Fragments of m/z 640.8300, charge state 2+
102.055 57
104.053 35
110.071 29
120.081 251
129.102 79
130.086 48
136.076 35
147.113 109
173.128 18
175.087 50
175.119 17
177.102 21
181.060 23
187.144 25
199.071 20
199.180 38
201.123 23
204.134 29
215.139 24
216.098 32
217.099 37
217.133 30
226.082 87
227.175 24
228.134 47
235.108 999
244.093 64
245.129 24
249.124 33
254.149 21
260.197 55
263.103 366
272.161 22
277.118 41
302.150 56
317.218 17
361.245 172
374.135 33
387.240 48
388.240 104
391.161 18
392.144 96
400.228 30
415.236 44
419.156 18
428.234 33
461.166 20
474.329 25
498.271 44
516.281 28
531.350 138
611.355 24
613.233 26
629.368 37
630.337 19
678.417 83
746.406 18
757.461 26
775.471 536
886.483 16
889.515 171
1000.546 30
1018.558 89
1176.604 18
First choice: DFENPFGITLK
Confidence in the match: 0.99
Competing matches: nothing close
Mods: none
Chemical formula: C60H89N13O18
Error: +0.5 ppm
Share of listed intensity explained: 84%
Bond coverage: 9 of 10
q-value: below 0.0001
Fragment matches: y1 at 147.11, y2 at 260.20, y3 at 361.25, y4 at 474.33, y5 at 531.35, y6 at 678.42, y7 at 775.47, y7++ at 388.24, y8 at 889.52, y9 at 1018.56, b2 at 263.10, b3 at 392.14, y1-H2O at 129.10, y1-NH3 at 130.09, y7-H2O at 757.46, y9-H2O at 1000.55, b3-H2O at 374.14, a2 at 235.11, internal-IT-CO at 187.14, internal-IT at 215.14, internal-EN-CO at 216.10, internal-PF-CO at 217.13, internal-EN-H2O at 226.08, internal-EN at 244.09, internal-PF at 245.13, internal-FE-CO at 249.12, internal-GIT-H2O at 254.15, internal-GIT at 272.16, internal-FE at 277.12, internal-PFG at 302.15, internal-FEN at 391.16, internal-PFGI at 415.24, internal-PFGIT at 516.28, internal-PFGITL at 629.37, immonium E at 102.06, immonium F at 120.08

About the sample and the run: The sample was obtained from Maribacter sp. MAR_2009_72. The study asks how particle-associated Maribacter strains degrade laminarin without a canonical polysaccharide utilization locus. Maribacter sp. MAR_2009_72 was grown on limiting casamino acids alone or with added laminarin, glucose or galactose, in triplicate cultures, and whole-cell proteomes were compared. Experimental condition: strain: MAR_2009_72 (DSM 29384); material: cells; medium: HaHa_100V with 0.3 g/L casamino acids; treatment: galactose; dose: 2 g/L; time: harvest at OD600 0.25. Digest: trypsin. Note that the data were acquired on Q Exactive HF with HCD fragmentation.